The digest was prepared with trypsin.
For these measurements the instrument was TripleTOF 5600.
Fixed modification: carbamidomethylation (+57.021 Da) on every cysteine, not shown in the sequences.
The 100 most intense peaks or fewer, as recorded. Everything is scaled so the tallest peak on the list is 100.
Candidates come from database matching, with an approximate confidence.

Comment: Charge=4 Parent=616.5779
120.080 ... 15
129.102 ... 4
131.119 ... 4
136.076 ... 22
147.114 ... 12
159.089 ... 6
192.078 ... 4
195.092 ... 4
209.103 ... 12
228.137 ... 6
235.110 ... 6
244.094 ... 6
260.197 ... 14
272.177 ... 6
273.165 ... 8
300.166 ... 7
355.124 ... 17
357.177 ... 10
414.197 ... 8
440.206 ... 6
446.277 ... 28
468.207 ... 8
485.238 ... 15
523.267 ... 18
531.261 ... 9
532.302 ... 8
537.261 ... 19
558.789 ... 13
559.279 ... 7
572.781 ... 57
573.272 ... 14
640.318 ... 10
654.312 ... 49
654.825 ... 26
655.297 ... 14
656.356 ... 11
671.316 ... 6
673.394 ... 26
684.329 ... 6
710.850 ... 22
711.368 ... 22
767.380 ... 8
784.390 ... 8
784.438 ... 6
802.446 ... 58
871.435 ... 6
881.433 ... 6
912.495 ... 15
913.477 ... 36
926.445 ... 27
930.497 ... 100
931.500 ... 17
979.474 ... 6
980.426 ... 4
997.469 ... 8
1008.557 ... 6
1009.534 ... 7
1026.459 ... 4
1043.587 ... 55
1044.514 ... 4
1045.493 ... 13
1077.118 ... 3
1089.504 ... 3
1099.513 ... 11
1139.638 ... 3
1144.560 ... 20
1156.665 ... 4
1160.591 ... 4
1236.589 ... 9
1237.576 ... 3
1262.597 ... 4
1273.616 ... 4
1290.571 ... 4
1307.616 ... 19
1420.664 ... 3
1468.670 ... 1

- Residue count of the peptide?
  The peptide is 21 residues long.

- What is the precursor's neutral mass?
  2462.282 Da, from (m/z − 1.00728) × 4.

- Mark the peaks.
  147.114 = y1+ +K, 260.197 = y2+ +L, 446.277 = y3+ +W, 673.394 = y5+ +NL, 802.446 = y6+ +E, 930.497 = y7+ +Q, 1043.587 = y8+ +I, 1156.665 = y9+ +I, 209.103 = b2+ +AH, 414.197 = b8++, 926.445 = b9+ +V, 537.261 = b10++ +F, 1144.560 = b11+ +A, 572.781 = b11++, 1307.616 = b12+ +Y, 654.312 = b12++, 710.850 = b13++ +I, 129.102 = y1-H2O+, 784.438 = y6-H2O+, 912.495 = y7-H2O+, 913.477 = y7-NH3+, 1139.638 = y9-NH3+, 1290.571 = b12-NH3+, 235.110 = internal AY, 244.094 = internal EN, 357.177 = internal ENL, 485.238 = internal IQEN, 120.080 = immonium F, 136.076 = immonium Y, 159.089 = immonium W, 931.500 = y7+ isotope

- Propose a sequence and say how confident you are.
  AHGKFNDGVFAYIIQENLWLK [99%]

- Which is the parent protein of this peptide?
  Calicin (CCIN, F1ST87), residues 289 to 309.

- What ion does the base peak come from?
  It is y7+ at m/z 930.497: the last 7 residues (QENLWLK), charge 1+.